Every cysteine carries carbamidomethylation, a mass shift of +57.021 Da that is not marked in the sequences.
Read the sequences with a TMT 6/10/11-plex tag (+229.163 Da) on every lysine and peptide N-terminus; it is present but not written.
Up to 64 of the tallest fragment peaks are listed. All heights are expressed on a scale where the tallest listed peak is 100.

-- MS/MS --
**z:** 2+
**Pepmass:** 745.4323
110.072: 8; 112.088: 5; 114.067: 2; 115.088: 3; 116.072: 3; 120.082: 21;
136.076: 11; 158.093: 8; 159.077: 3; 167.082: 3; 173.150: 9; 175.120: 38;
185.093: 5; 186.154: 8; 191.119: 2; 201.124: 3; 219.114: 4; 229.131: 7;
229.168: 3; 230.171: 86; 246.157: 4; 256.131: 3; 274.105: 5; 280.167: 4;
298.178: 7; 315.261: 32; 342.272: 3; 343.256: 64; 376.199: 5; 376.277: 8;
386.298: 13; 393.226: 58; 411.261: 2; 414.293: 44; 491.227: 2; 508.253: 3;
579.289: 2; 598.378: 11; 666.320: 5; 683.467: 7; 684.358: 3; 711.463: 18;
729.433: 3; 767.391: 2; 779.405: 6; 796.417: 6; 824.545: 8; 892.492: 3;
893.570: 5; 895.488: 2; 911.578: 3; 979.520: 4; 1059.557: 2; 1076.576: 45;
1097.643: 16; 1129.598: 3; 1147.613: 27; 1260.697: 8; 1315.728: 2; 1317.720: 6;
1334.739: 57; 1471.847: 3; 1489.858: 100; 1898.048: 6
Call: LAPSILSADFAR
Estimated probability: 0.50
Other contenders: IAPSILSADFAR [0.50]
Measured neutral mass: 1488.850 Da
Fragment matches, assuming the first: y1 175.120, y2 246.157, y3 393.226, y4 508.253, y5 579.289, y6 666.320, y7 779.405, y8 892.492, y9 979.520, y10 1076.576, y11 1147.613, b1 343.256, b2 414.293, b4 598.378, b5 711.463, b6 824.545, b7 911.578, b9 1097.643, y1-NH3 158.093, y2-NH3 229.131, y3-NH3 376.199, y4-NH3 491.227, y10-NH3 1059.557, y11-H2O 1129.598, b7-H2O 893.570, a1 315.261, a2 386.298, a5 683.467, p 1489.858, int SA 159.077, int PS-H2O 167.082, int PS 185.093, int FA-CO 191.119, int SI 201.124, int FA 219.114, int APS 256.131, int SAD 274.105, int PSI-H2O 280.167, int PSI 298.178, int PSIL 411.261, imm. R-NH3 112.088, imm. F 120.082, whole tag 230.171

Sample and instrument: Taxonomy: Cupriavidus necator H16. Experimental condition: strain: H16; material: cells. The peptides result from digestion with trypsin. Run on Q Exactive. The software merged each recognised isotope cluster into one peak at charge 1.